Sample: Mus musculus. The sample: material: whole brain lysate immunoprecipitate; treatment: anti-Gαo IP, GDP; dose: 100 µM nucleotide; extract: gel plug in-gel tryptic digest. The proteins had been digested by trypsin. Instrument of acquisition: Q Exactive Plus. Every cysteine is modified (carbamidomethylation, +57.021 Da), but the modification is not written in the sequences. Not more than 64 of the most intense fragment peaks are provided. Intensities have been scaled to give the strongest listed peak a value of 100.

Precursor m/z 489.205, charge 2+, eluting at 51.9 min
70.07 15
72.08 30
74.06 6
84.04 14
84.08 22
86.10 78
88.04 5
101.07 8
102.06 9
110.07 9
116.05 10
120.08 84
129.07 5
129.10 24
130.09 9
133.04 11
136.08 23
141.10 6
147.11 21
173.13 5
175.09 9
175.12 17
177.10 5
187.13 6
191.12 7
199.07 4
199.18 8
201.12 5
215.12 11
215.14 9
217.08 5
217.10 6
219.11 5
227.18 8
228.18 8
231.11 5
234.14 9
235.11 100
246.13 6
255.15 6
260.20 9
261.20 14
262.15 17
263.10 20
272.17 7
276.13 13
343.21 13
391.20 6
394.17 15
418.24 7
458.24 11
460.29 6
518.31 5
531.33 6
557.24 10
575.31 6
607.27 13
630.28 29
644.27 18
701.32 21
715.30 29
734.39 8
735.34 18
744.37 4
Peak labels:
| m/z | ion |
|---|---|
| 147.11 | y(1) +K |
| 234.14 | y(2) +S |
| 394.17 | y(3) +C |
| 557.24 | y(4) +Y |
| 644.27 | y(5) +S |
| 715.30 | y(6) +A |
| 263.10 | b(2) +DF |
| 129.10 | y(1)-H2O |
| 130.09 | y(1)-NH3 |
| 88.04 | a(1) |
| 235.11 | a(2) |
| 84.08 | imm(K-NH3) |
| 120.08 | imm(F) |
| 133.04 | imm(C(cam)) |
| 136.08 | imm(Y) |
Peptide candidates:
* DFASYCSK	99%
PTMs: only the fixed ones
Matched intensity: 42%
Protein: Protein unc-13 homolog A (Unc13a, Q4KUS2)
Protein positions: 1248-1255
Order taken from the database: D1-F2